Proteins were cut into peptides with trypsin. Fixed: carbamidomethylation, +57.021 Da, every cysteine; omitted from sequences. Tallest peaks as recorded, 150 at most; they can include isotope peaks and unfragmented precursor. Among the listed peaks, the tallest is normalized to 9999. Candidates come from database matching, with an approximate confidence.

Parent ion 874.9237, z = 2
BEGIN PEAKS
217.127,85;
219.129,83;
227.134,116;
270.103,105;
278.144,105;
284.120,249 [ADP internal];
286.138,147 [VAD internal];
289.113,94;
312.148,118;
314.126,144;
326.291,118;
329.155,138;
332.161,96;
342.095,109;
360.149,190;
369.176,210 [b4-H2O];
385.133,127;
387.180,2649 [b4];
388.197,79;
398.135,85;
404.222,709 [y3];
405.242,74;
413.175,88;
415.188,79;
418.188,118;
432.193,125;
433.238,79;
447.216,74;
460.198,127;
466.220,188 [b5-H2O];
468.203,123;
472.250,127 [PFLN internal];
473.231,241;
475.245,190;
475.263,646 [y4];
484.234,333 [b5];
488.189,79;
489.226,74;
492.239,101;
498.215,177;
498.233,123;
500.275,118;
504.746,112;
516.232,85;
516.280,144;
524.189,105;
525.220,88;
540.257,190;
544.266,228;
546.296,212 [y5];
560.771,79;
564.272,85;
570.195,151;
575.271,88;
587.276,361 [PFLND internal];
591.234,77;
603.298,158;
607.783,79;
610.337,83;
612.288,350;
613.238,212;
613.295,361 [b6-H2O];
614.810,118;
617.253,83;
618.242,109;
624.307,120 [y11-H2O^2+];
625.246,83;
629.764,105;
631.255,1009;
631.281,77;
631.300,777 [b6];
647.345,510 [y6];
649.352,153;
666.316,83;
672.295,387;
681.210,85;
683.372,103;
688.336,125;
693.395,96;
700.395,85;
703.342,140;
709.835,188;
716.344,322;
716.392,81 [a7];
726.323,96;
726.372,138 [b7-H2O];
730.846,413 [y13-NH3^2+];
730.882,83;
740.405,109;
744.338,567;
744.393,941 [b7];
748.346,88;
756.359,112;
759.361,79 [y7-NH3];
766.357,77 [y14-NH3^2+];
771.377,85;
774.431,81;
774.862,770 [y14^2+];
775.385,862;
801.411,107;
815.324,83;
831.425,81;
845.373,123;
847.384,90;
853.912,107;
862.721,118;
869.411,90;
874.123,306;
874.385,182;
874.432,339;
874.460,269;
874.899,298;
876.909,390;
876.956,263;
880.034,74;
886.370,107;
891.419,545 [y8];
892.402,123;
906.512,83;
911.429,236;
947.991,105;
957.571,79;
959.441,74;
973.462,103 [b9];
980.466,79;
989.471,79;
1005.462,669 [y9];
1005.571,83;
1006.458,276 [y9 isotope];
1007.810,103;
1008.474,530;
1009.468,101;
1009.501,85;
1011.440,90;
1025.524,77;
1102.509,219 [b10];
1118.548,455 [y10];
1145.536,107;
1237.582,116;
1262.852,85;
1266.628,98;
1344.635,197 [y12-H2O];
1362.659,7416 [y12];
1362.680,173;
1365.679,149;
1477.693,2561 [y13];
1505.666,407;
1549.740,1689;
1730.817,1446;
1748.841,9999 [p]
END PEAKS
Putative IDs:
1. TVADPFLNDETAAWAK: 99%
Mods: none | Formula: C79H117N19O26 | Precursor error: -5.1 ppm | Backbone bonds with an ion: 12 of 15 | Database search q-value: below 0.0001 | Measured neutral mass: 1747.833 Da